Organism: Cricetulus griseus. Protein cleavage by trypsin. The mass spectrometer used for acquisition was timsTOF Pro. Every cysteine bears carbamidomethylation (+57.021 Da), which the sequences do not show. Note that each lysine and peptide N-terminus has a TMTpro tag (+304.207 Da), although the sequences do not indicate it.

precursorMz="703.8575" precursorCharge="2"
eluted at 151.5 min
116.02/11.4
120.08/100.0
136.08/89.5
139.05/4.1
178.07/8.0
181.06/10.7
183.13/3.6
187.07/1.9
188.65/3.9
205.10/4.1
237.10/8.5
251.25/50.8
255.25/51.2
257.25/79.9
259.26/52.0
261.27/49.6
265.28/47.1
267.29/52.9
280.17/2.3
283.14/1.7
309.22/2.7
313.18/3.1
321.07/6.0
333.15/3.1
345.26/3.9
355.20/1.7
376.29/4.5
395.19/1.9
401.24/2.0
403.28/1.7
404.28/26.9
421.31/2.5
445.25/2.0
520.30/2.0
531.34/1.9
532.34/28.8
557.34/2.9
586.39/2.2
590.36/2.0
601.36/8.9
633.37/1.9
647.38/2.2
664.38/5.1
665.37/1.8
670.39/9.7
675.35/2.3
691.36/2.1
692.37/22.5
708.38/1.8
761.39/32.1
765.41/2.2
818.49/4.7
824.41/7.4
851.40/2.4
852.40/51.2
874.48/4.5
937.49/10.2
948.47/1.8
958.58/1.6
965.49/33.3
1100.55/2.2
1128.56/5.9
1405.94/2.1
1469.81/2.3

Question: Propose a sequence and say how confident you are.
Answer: VQCCLYFI
Match probability: 95%

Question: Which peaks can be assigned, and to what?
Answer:
120.08 → F immonium
136.08 → Y immonium
376.29 → a1
404.28 → b1
532.34 → b2
664.38 → a3
675.35 → b3-17
692.37 → b3
824.41 → a4
852.40 → b4
937.49 → a5
965.49 → b5
1100.55 → a6
1128.56 → b6

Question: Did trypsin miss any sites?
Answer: The peptide contains none.

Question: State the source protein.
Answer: Septin-7 (H671_4g12516, A0A061I6G9), residues 236 to 243 (other genes whose proteins hold it: 2).